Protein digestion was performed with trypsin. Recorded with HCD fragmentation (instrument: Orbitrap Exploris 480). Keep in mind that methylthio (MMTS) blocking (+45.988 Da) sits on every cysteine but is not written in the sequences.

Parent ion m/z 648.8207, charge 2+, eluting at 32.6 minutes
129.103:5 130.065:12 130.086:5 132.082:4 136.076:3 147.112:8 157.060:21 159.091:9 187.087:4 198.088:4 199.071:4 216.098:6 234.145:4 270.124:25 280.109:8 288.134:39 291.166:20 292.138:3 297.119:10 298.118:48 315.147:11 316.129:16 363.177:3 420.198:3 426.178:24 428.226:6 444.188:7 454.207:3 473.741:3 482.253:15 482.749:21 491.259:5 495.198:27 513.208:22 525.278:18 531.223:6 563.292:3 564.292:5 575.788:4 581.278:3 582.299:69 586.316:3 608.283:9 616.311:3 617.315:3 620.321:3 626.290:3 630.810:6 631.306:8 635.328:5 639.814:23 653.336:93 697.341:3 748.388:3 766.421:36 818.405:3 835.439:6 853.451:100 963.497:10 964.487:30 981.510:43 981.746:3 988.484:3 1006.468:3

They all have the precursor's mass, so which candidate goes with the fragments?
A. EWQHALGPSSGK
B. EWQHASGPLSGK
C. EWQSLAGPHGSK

It's C: EWQSLAGPHGSK.

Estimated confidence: 99%
Explained peaks: y1 at 147.11, y2 at 234.15, y3 at 291.17, y4 at 428.23, y5 at 525.28, y6 at 582.30, y7 at 653.34, y8 at 766.42, y9 at 853.45, y10 at 981.51, y10²⁺ at 491.26, b2 at 316.13, b3 at 444.19, b4 at 531.22, b9 at 1006.47, y1-H2O at 129.10, y1-NH3 at 130.09, y6-H2O at 564.29, y7-H2O at 635.33, y9-H2O at 835.44, y10-H2O at 963.50, y10-NH3 at 964.49, y10-H2O²⁺ at 482.25, y10-NH3²⁺ at 482.75, y11-NH3²⁺ at 575.79, b2-H2O at 298.12, b3-H2O at 426.18, b4-H2O at 513.21, b5-H2O at 626.29, a2 at 288.13, p-H2O²⁺ at 639.81, internal QS-H2O at 198.09, internal QS at 216.10, internal GPH at 292.14, internal WQ at 315.15, internal AGPH at 363.18, W immonium at 159.09